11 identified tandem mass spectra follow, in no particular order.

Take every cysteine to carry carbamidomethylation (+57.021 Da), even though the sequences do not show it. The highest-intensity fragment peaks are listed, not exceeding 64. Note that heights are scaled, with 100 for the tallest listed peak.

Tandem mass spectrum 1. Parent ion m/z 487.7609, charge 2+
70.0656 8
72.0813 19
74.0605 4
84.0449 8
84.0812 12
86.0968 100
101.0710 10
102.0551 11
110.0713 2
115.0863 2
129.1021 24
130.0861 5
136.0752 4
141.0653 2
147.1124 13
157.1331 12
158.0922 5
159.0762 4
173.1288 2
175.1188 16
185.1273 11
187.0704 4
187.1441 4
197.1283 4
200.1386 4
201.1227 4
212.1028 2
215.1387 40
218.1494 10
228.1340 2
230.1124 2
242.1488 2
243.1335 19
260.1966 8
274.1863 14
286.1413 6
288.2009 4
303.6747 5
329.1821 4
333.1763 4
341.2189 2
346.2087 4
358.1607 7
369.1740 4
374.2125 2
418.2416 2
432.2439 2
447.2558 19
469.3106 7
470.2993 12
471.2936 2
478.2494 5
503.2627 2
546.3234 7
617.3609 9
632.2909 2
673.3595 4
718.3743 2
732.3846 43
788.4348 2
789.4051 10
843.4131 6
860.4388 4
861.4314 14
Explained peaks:
| m/z | ion |
|---|---|
| 147.1124 | y1 |
| 218.1494 | y2 |
| 346.2087 | y3 |
| 447.2558 | y4 |
| 546.3234 | y5 |
| 617.3609 | y6 |
| 732.3846 | y7 |
| 861.4314 | y8 |
| 243.1335 | b2 |
| 358.1607 | b3 |
| 129.1021 | y1-H2O |
| 130.0861 | y1-NH3 |
| 200.1386 | y2-H2O |
| 201.1227 | y2-NH3 |
| 329.1821 | y3-NH3 |
| 843.4131 | y8-H2O |
| 215.1387 | a2 |
| 159.0762 | int. DA-CO |
| 187.0704 | int. DA |
| 212.1028 | int. TQ-H2O |
| 230.1124 | int. TQ |
| 286.1413 | int. DAV |
| 72.0813 | imm(V) |
| 74.0605 | imm(T) |
| 84.0449 | imm(E-H2O) |
| 84.0812 | imm(K-NH3) |
| 86.0968 | imm(L/I) |
| 101.0710 | imm(Q) |
| 102.0551 | imm(E) |
Leading candidate: LEDAVTQAK
How sure: firm
Molecular formula: C41H71N11O16 | Calculated monoisotopic mass: 973.5080 Da | Bond coverage: 8 of 8 | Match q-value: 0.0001 | Neutral mass: 973.507 Da
Probably mixed in: LAASQAVGEK, 2+, precursor 487.27. Ions: b2 185.1273, y3 333.1763, y4 432.2439, y7 718.3743, y8 789.4051

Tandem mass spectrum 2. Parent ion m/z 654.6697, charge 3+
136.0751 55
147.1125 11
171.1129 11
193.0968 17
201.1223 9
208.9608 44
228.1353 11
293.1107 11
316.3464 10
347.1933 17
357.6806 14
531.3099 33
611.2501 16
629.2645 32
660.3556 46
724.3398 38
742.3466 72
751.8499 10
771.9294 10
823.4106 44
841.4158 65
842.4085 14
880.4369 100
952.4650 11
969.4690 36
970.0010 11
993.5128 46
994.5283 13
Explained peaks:
| m/z | ion |
|---|---|
| 147.1125 | y1 |
| 347.1933 | y3 |
| 531.3099 | y5 |
| 660.3556 | y6 |
| 823.4106 | y7 |
| 880.4369 | y8 |
| 993.5128 | y9 |
| 629.2645 | b5 |
| 742.3466 | b6 |
| 841.4158 | b7 |
| 969.4690 | b8 |
| 751.8499 | b13^2 |
| 611.2501 | b5-H2O |
| 724.3398 | b6-H2O |
| 952.4650 | b8-NH3 |
| 171.1129 | int. LG |
| 228.1353 | int. VQ |
| 293.1107 | int. YE |
| 136.0751 | imm(Y) |
Leading candidate: EAQHYLVQLGYEALAEK
How sure: firm
Molecular formula: C89H136N22O28 | Calculated monoisotopic mass: 1960.9894 Da | Bond coverage: 11 of 16 | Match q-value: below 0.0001 | Neutral mass: 1960.987 Da

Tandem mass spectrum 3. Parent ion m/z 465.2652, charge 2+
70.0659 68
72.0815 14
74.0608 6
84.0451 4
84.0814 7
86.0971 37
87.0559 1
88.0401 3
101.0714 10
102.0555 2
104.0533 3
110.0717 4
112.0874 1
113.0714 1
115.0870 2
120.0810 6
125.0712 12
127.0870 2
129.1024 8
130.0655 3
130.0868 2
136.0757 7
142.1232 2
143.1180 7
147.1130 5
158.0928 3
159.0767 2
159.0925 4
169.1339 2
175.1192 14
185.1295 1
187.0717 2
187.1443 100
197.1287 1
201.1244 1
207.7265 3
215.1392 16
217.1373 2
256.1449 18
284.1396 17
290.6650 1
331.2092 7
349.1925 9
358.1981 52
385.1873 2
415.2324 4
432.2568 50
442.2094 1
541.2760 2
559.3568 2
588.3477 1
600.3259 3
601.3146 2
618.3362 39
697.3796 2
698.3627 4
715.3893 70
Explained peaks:
| m/z | ion |
|---|---|
| 175.1192 | y1 |
| 331.2092 | y3 |
| 432.2568 | y4 |
| 618.3362 | y5 |
| 715.3893 | y6 |
| 358.1981 | y6^2 |
| 215.1392 | b2 |
| 158.0928 | y1-NH3 |
| 415.2324 | y4-NH3 |
| 600.3259 | y5-H2O |
| 601.3146 | y5-NH3 |
| 697.3796 | y6-H2O |
| 698.3627 | y6-NH3 |
| 349.1925 | y6-H2O^2 |
| 197.1287 | b2-H2O |
| 74.0608 | a1 |
| 187.1443 | a2 |
| 159.0767 | int. TG |
| 256.1449 | int. PW-CO |
| 284.1396 | int. PW |
| 385.1873 | int. PWT |
| 442.2094 | int. PWTG |
| 541.2760 | int. PWTGV |
| 70.0659 | imm(P) |
| 72.0815 | imm(V) |
| 86.0971 | imm(L/I) |
| 112.0874 | imm(R-NH3) |
| 159.0925 | imm(W) |
Leading candidate: TLPWTGVR
How sure: firm
Molecular formula: C43H68N12O11 | Calculated monoisotopic mass: 928.5131 Da | Bond coverage: 5 of 7 | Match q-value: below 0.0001 | Neutral mass: 928.516 Da

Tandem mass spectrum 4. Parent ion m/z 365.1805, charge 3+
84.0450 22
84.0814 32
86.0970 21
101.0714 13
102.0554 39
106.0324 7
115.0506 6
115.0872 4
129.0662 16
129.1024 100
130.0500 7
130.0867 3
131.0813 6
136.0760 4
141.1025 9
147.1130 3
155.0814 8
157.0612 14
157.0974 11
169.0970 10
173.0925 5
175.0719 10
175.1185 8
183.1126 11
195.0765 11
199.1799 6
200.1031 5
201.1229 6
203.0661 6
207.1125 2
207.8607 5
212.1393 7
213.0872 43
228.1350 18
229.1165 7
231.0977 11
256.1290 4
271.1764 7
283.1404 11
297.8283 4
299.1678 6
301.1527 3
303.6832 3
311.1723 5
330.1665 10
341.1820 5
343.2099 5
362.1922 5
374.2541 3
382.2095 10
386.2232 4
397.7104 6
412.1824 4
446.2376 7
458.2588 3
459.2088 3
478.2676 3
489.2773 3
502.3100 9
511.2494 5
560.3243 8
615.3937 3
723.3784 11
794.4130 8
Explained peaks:
| m/z | ion |
|---|---|
| 175.1185 | y1 |
| 374.2541 | y3 |
| 489.2773 | y4 |
| 723.3784 | y6 |
| 362.1922 | y6^2 |
| 794.4130 | y7 |
| 397.7104 | y7^2 |
| 446.2376 | y8^2 |
| 297.8283 | y8^3 |
| 203.0661 | b2 |
| 175.0719 | a2 |
| 84.0814 | imm(K-NH3) |
| 136.0760 | imm(Y) |
Leading candidate: SDPAYADKAR
How sure: good
Molecular formula: C46H72N14O17 | Calculated monoisotopic mass: 1092.5200 Da | Bond coverage: 6 of 9 | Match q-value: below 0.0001 | Source protein: Glycolate oxidase iron-sulfur subunit (glcF, A0A0J5ZY55) | Neutral mass: 1092.520 Da

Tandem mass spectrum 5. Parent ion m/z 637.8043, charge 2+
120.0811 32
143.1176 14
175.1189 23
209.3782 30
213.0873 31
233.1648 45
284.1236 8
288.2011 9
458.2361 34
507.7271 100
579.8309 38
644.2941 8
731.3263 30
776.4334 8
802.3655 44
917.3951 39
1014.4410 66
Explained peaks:
| m/z | ion |
|---|---|
| 175.1189 | y1 |
| 458.2361 | y4 |
| 644.2941 | y6 |
| 731.3263 | y7 |
| 802.3655 | y8 |
| 917.3951 | y9 |
| 1014.4410 | y10 |
| 507.7271 | y10^2 |
| 233.1648 | a2 |
| 213.0873 | int. PD |
| 284.1236 | int. PDA |
| 120.0811 | imm(F) |
Leading candidate: FIPDASGEPGER
How sure: firm
Molecular formula: C55H83N15O20 | Calculated monoisotopic mass: 1273.5939 Da | Bond coverage: 7 of 11 | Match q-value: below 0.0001 | Neutral mass: 1273.594 Da

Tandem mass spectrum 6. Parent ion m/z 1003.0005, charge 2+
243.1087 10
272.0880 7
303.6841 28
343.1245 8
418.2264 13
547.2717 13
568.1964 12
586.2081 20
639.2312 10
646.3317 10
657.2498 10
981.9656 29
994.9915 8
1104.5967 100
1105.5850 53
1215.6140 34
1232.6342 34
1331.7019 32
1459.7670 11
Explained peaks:
| m/z | ion |
|---|---|
| 418.2264 | y4 |
| 547.2717 | y5 |
| 646.3317 | y6 |
| 1104.5967 | y10 |
| 1232.6342 | y11 |
| 1331.7019 | y12 |
| 1459.7670 | y14 |
| 1215.6140 | y11-NH3 |
| 343.1245 | b4-H2O |
| 586.2081 | b7-NH3 |
| 657.2498 | b8-NH3 |
| 243.1087 | int. GAN |
Leading candidate: SESGANGAVQPTLFVEAAEK
How sure: good
Molecular formula: C86H137N23O32 | Calculated monoisotopic mass: 2003.9800 Da | Bond coverage: 7 of 19 | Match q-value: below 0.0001 | Source protein: Glycine--tRNA ligase beta subunit (glyS, A0AB73FTD1) | Neutral mass: 2003.986 Da

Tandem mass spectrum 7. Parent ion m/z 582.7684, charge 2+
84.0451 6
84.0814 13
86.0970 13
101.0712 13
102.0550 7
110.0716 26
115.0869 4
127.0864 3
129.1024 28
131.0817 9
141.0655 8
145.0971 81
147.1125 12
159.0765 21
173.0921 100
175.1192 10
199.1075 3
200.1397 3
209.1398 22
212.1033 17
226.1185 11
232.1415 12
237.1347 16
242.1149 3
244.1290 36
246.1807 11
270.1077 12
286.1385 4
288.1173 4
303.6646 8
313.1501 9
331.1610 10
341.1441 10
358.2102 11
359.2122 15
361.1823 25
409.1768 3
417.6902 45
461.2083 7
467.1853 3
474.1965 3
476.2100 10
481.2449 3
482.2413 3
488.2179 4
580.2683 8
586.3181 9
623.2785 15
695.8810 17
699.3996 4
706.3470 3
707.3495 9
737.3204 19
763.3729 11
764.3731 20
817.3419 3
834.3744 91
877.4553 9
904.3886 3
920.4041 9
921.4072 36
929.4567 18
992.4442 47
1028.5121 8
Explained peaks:
| m/z | ion |
|---|---|
| 175.1192 | y1 |
| 232.1415 | y2 |
| 361.1823 | y3 |
| 476.2100 | y4 |
| 623.2785 | y5 |
| 737.3204 | y6 |
| 834.3744 | y7 |
| 417.6902 | y7^2 |
| 921.4072 | y8 |
| 461.2083 | y8^2 |
| 992.4442 | y9 |
| 173.0921 | b2 |
| 244.1290 | b3 |
| 331.1610 | b4 |
| 817.3419 | y7-NH3 |
| 409.1768 | y7-NH3^2 |
| 226.1185 | b3-H2O |
| 313.1501 | b4-H2O |
| 145.0971 | a2 |
| 131.0817 | int. AS-CO |
| 141.0655 | int. AS-H2O |
| 159.0765 | int. AS |
| 212.1033 | int. PN |
| 474.1965 | int. PNFD |
| 84.0451 | imm(E-H2O) |
| 102.0550 | imm(E) |
Leading candidate: TAASPNFDEGR
How sure: firm
Molecular formula: C48H73N15O19 | Calculated monoisotopic mass: 1163.5207 Da | Bond coverage: 9 of 10 | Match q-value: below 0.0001 | Source protein: N-acetylmuramoyl-L-alanine amidase (C5615_17910, A0A2S8IQL9) | Neutral mass: 1163.522 Da
Probably mixed in: HVDDLPAGDVK, 2+, precursor 583.30. Ions: y1 147.1125, b2 237.1347, y2 246.1807, b4 467.1853, b5 580.2683, y6 586.3181, y7 699.3996, y9 929.4567

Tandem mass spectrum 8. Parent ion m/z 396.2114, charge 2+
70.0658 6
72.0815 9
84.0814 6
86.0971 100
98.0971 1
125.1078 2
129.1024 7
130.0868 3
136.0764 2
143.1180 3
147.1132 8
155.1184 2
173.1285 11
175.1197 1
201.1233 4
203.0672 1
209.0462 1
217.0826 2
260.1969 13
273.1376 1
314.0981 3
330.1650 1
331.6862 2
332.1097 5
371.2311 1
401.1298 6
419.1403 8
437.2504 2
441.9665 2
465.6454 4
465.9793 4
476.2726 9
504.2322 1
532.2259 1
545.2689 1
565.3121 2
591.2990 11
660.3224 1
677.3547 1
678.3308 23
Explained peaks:
| m/z | ion |
|---|---|
| 147.1132 | y1 |
| 260.1969 | y2 |
| 476.2726 | y4 |
| 591.2990 | y5 |
| 678.3308 | y6 |
| 201.1233 | b2 |
| 532.2259 | b5 |
| 129.1024 | y1-H2O |
| 130.0868 | y1-NH3 |
| 371.2311 | y3-H2O |
| 660.3224 | y6-H2O |
| 173.1285 | a2 |
| 504.2322 | a5 |
| 203.0672 | int. SD |
| 217.0826 | int. SE |
| 314.0981 | int. DSE-H2O |
| 330.1650 | int. SEI |
| 332.1097 | int. DSE |
| 419.1403 | int. SDSE |
| 84.0814 | imm(K-NH3) |
| 86.0971 | imm(L/I) |
Leading candidate: LSDSEIK
How sure: firm
Molecular formula: C33H58N8O14 | Calculated monoisotopic mass: 790.4072 Da | Bond coverage: 5 of 6 | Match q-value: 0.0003 | Neutral mass: 790.408 Da

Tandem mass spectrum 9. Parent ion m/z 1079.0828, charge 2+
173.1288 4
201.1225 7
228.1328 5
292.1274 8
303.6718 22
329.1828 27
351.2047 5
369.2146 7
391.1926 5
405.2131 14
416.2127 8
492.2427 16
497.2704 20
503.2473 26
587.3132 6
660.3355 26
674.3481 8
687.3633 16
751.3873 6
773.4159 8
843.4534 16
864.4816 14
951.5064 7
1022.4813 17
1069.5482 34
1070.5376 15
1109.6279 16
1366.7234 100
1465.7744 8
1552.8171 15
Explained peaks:
| m/z | ion |
|---|---|
| 416.2127 | y4 |
| 503.2473 | y5 |
| 687.3633 | y7 |
| 843.4534 | y9 |
| 1069.5482 | y11 |
| 1366.7234 | y14 |
| 1465.7744 | y15 |
| 1552.8171 | y16 |
| 201.1225 | b2 |
| 329.1828 | b3 |
| 492.2427 | b4 |
| 587.3132 | b5-H2O |
| 674.3481 | b6-H2O |
| 773.4159 | b7-H2O |
| 173.1288 | a2 |
| 228.1328 | int. VQ |
| 292.1274 | int. QY |
| 369.2146 | int. AISP |
| 405.2131 | int. QYL |
Leading candidate: TVQYLSVPSLPEGVAISPDGK
How sure: firm
Molecular formula: C97H157N23O32 | Calculated monoisotopic mass: 2156.1365 Da | Bond coverage: 11 of 20 | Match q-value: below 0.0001 | Neutral mass: 2156.151 Da

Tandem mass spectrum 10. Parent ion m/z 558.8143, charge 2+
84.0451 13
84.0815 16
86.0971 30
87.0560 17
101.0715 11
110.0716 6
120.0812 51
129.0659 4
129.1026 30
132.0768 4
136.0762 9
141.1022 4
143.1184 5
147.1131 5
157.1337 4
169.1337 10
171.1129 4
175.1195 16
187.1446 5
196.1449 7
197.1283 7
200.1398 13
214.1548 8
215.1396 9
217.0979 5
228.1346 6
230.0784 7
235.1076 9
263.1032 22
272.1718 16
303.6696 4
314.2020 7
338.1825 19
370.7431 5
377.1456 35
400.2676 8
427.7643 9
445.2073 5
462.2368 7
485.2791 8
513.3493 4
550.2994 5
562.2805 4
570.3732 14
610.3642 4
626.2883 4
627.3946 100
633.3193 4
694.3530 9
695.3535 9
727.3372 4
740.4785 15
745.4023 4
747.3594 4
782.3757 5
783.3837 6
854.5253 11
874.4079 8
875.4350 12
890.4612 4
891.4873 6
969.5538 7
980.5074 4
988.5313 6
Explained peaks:
| m/z | ion |
|---|---|
| 175.1195 | y1 |
| 272.1718 | y2 |
| 400.2676 | y3 |
| 513.3493 | y4 |
| 570.3732 | y5 |
| 627.3946 | y6 |
| 314.2020 | y6^2 |
| 740.4785 | y7 |
| 370.7431 | y7^2 |
| 854.5253 | y8 |
| 427.7643 | y8^2 |
| 969.5538 | y9 |
| 485.2791 | y9^2 |
| 263.1032 | b2 |
| 377.1456 | b3 |
| 610.3642 | y6-NH3 |
| 235.1076 | a2 |
| 550.2994 | precursor-NH3^2 |
| 143.1184 | int. IG-CO |
| 171.1129 | int. IG |
| 200.1398 | int. NI-CO |
| 228.1346 | int. NI |
| 230.0784 | int. DN |
| 84.0815 | imm(K-NH3) |
| 86.0971 | imm(L/I) |
| 87.0560 | imm(N) |
| 120.0812 | imm(F) |
Leading candidate: FDNIGGLKPR
How sure: firm
Molecular formula: C50H81N15O14 | Calculated monoisotopic mass: 1115.6087 Da | Bond coverage: 9 of 9 | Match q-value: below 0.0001 | Neutral mass: 1115.614 Da

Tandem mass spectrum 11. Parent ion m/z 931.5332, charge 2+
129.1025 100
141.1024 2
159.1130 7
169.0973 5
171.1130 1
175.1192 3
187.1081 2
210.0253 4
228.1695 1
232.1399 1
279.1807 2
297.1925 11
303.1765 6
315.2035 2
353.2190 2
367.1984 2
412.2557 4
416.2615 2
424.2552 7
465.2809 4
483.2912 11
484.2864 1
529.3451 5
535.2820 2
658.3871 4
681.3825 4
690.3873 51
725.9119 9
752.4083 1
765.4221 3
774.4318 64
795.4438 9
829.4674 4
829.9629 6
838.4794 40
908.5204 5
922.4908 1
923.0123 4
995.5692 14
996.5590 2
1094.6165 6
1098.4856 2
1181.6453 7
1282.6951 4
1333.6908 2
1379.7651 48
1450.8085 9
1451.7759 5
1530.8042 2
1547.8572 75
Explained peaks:
| m/z | ion |
|---|---|
| 175.1192 | y1 |
| 232.1399 | y2 |
| 303.1765 | y3 |
| 416.2615 | y4 |
| 529.3451 | y5 |
| 1379.7651 | y13 |
| 690.3873 | y13^2 |
| 1450.8085 | y14 |
| 725.9119 | y14^2 |
| 1547.8572 | y15 |
| 774.4318 | y15^2 |
| 838.4794 | y16^2 |
| 187.1081 | b2 |
| 315.2035 | b3 |
| 412.2557 | b4 |
| 483.2912 | b5 |
| 829.4674 | y16-H2O^2 |
| 829.9629 | y16-NH3^2 |
| 169.0973 | b2-H2O |
| 297.1925 | b3-H2O |
| 465.2809 | b5-H2O |
| 765.4221 | b8-NH3 |
| 159.1130 | a2 |
| 923.0123 | precursor-NH3^2 |
| 228.1695 | int. VK |
| 367.1984 | int. PAPT |
Leading candidate: SVKPAPTTVSIHDLIAGR
How sure: firm
Molecular formula: C82H140N24O25 | Calculated monoisotopic mass: 1861.0421 Da | Bond coverage: 9 of 17 | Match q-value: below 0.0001 | Neutral mass: 1861.052 Da

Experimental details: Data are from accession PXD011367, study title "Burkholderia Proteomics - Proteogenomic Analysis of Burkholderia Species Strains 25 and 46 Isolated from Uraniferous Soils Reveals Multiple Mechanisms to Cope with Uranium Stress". organism=Burkholderia sp. H5.7(2011). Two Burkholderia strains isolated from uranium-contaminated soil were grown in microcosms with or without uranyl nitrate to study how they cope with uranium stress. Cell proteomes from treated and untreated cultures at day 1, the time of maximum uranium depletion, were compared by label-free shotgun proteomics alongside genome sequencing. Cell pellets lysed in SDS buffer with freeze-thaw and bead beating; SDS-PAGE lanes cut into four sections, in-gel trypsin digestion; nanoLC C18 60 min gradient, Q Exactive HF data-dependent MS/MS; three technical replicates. Proteins were digested with trypsin.